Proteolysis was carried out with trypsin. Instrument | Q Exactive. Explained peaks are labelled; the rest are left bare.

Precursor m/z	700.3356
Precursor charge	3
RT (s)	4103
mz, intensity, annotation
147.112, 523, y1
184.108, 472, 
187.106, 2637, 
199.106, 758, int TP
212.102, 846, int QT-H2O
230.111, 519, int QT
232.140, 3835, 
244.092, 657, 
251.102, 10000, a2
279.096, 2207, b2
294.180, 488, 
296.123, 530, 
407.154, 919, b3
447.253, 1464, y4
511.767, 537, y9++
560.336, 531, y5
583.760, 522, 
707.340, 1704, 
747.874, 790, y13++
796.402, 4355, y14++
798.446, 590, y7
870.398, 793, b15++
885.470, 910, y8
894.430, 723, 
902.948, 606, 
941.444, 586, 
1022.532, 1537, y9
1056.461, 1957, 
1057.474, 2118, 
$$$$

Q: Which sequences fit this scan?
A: DYQTPTIEEHSTHLSNVK - 90%

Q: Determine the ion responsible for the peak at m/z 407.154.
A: What appears at m/z 407.154 is b3, namely the first 3 residues (DYQ), charge 1+.

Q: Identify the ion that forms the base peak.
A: At m/z 251.102 the ion is a2, which denotes the first 2 residues (DY), charge 1+, minus CO.

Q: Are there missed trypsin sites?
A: No, none.